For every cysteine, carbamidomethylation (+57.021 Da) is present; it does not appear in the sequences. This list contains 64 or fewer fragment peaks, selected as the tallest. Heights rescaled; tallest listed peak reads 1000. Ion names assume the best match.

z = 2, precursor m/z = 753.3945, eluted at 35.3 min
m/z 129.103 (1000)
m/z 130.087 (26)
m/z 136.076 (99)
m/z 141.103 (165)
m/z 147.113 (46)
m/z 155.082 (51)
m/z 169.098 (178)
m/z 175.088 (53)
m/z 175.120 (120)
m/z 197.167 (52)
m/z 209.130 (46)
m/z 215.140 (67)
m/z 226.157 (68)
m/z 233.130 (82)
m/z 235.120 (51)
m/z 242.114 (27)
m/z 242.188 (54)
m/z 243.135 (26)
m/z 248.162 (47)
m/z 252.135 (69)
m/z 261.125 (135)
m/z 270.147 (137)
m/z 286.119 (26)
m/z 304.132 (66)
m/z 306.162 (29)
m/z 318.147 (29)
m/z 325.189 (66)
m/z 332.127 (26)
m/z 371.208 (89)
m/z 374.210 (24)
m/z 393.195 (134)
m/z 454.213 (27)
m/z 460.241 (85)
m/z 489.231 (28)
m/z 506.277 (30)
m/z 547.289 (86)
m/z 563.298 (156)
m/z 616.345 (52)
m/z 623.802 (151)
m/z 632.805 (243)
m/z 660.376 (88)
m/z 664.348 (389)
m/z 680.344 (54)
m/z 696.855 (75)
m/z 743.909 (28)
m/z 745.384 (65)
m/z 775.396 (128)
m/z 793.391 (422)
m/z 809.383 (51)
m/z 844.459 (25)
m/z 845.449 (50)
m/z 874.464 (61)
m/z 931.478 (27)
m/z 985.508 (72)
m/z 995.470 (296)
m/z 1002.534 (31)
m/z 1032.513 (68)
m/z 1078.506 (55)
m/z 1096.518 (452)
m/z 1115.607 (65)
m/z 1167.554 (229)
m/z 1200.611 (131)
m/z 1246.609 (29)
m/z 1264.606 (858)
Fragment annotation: int(PA-28) 141.10 | int(PA) 169.10 | y1 175.12 | int(KP) 226.16 | b2 242.19 | int(PAT-18) 252.14 | int(PAT) 270.15 | int(TW[Oxidation]-18) 286.12 | int(TW[Oxidation]) 304.13 | y2 306.16 | int(W[Oxidation]E) 332.13 | y3 393.20 | y8-18^2 489.23 | y4 506.28 | y5 563.30 | y11-18^2 623.80 | y11^2 632.81 | y6 664.35 | y12^2 696.86 | y7 793.39 | y8 995.47 | y9-18 1078.51 | y9 1096.52 | y10 1167.55 | y11-18 1246.61 | y11 1264.61
Best hit: IKPATW[Oxidation]ETGISMR
Reliability: high, 99%
Not ruled out: none found
Modifications: oxidation on W6; Share of listed intensity explained: 58%; Cleavages seen: 12 of 12; Protein match: Neuropilin-1 (NRP1, O14786); Protein positions: 406-418; Taxon: Homo sapiens; Neutral mass: 1504.774 Da; Order not fixed by the main ion series: none

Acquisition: The sample was sourced from Homo sapiens. Digestion enzyme: trypsin. How were the ions fragmented? By HCD.